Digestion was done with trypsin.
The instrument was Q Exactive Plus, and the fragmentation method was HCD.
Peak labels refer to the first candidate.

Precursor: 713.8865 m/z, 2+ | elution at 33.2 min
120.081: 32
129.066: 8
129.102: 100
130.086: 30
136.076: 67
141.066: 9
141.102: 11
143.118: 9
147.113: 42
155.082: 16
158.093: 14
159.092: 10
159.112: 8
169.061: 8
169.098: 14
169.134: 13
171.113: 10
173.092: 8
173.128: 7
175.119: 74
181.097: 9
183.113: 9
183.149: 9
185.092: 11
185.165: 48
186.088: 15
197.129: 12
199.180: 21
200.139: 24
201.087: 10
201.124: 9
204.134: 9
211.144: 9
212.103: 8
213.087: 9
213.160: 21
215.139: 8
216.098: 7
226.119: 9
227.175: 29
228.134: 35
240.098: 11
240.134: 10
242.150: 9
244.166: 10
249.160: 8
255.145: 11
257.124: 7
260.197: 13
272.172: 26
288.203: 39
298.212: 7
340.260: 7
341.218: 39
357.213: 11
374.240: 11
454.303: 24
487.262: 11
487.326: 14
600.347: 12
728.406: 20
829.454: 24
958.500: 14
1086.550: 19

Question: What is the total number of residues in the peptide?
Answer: Its length is 14 residues.

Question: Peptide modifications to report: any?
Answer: No, there is none to report.

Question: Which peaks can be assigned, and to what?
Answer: 175.119 is y1 +R; 272.172 is y2 +P; 487.262 is y4 +TN; 600.347 is y5 +I; 728.406 is y7 +GA; 829.454 is y8 +T; 958.500 is y9 +E; 1086.550 is y11 +GA; 213.160 is b2 +LV; 341.218 is b3 +Q; 158.093 is y1-NH3; 255.145 is y2-NH3; 185.165 is a2; 242.150 is GAI internal; 257.124 is QGA internal

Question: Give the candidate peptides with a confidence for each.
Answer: LVQGAETGAITNPR (99%)

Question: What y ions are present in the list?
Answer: y1, y2, y4, y5, y7, y8, y9 and y11.

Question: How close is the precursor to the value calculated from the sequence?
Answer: With a calculated m/z of 713.8861, the error comes to +0.6 ppm.

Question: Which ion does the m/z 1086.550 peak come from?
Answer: For m/z 1086.550, the assignment is y11: the last 11 residues (GAETGAITNPR), charge 1+.